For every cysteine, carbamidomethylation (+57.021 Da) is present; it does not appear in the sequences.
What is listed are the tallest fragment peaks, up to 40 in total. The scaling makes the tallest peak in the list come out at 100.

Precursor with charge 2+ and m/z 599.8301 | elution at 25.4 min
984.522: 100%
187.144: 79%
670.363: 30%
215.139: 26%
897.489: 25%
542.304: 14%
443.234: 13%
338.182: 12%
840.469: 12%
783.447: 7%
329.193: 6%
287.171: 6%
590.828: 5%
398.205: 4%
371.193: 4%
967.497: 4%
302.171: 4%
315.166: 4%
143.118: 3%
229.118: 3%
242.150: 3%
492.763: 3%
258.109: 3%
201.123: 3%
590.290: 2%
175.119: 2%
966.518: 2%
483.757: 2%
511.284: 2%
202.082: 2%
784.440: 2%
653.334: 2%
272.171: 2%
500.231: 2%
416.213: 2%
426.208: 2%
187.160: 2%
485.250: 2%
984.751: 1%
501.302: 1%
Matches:
  TLSGGIQVNGPR (0.99)
Mods: none
Formula: C50H87N17O17
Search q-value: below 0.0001
Precursor neutral mass: 1197.646 Da
Order taken from the database: T1-L2
Fragment ions: 175.119 -> y1; 187.144 -> a2; 201.123 -> int(LS); 202.082 -> int(SGG); 215.139 -> b2; 242.150 -> int(IQ); 272.171 -> y2; 302.171 -> b3; 315.166 -> int(LSGG); 329.193 -> y3; 398.205 -> b5-H2O; 416.213 -> b5; 426.208 -> y4-NH3; 443.234 -> y4; 483.757 -> y10-H2O++; 492.763 -> y10++; 511.284 -> b6-H2O; 542.304 -> y5; 590.828 -> precursor-H2O++; 653.334 -> y6-NH3; 670.363 -> y6; 783.447 -> y7; 840.469 -> y8; 897.489 -> y9; 966.518 -> y10-H2O; 967.497 -> y10-NH3; 984.522 -> y10

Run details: This sample is of Homo sapiens origin. The sample: material: colon biopsy tissue; clinical group: severe ulcerative colitis; treatment: none (no infliximab history). The protease used was trypsin. Mass spectrometer Orbitrap Exploris 480, fragmentation HCD.